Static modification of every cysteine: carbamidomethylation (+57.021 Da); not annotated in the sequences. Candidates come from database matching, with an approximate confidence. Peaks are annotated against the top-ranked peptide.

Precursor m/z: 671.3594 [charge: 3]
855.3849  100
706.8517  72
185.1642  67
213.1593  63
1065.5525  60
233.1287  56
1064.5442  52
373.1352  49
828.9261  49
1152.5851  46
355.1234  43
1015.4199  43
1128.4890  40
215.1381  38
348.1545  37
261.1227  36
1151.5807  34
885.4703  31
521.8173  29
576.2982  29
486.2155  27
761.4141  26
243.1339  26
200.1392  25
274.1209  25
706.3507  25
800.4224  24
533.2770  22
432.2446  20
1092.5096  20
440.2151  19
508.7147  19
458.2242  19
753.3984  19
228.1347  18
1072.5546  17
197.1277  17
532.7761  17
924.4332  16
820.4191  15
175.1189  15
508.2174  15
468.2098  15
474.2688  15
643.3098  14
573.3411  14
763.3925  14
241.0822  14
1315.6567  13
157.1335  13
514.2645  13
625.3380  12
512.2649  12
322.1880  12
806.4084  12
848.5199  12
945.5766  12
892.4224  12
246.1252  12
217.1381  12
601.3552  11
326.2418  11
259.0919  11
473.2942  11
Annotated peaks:
175.1189 → y1 +R
474.2688 → y4 +EAV
573.3411 → y5 +V
1072.5546 → y9
800.4224 → y14++
828.9261 → y15++ +G
885.4703 → y16++ +L
243.1339 → b2 +EL
763.3925 → y13-NH3++
820.4191 → y15-NH3++
215.1381 → a2
Candidate peptides: {"ELLGGQDVKEEQLVEAVR": 0.90}
Modifications: none; Chemical formula: C86H146N24O31; Matched intensity: 15%; Species: Cricetulus griseus; Measured neutral mass: 2011.056 Da; Order not shown by the fragments: E1-L2, G5-K9, E10-L13, E15-V17
Probable second peptide in the scan: LVICPDEGFYK [z=2] - b2 213.1593, b3 326.2418, y4 514.2645, y5 643.3098, y7 855.3849, y8 1015.4199

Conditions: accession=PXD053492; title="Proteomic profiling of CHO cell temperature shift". Sample source (organism): Cricetulus griseus. Digestion was done with trypsin. The spectra come from Orbitrap Eclipse, and fragmentation was by HCD.